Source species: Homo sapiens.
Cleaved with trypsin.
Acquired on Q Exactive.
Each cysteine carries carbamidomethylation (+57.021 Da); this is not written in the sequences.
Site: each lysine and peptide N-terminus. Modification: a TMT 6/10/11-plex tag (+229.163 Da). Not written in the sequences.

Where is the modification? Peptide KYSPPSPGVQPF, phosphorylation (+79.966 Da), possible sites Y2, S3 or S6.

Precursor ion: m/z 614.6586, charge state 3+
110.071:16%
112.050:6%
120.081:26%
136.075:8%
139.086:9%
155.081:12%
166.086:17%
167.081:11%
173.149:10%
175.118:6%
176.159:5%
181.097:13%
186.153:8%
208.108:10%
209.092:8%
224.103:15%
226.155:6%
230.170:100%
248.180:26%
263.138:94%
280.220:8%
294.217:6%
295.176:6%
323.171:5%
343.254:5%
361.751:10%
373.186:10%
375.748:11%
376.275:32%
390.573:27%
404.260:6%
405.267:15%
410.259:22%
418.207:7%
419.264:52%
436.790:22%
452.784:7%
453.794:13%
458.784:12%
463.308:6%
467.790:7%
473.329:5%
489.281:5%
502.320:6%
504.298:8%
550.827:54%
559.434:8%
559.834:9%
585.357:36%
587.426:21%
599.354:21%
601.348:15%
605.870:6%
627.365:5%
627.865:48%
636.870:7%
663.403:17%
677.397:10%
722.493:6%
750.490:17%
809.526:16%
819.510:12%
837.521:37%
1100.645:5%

The ions b3^2+ at 419.264, b4^2+ at 467.790 and b3 at 837.521 fit S6 and not S3. The modification must be on S6, not on Y2, to fit b3^2+ at 419.264, b2 at 750.490 and b3 at 837.521. So it is S6: KYSPPS(+79.97)PGVQPF.

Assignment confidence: very strong, 99%
Explained peaks:
tag ion: 230.17
y2: 263.14
b6-H3PO4^2+: 550.83
b3^2+: 419.26
b8-H3PO4^2+: 627.87
b3: 837.52
Imm-F: 120.08
b3-H2O^2+: 410.26
b1: 587.43
b7-H3PO4^2+: 599.35
y1: 166.09
b2: 750.49
a3: 809.53
b3-H2O: 819.51
int. PG: 155.08
b4-H2O^2+: 458.78
b2^2+: 375.75
b9-H3PO4^2+: 677.40
y3-H2O: 373.19
Imm-Y: 136.08
a1: 559.43
b4^2+: 467.79
a2: 722.49
b1^2+: 294.22
b6-H3PO4: 1100.65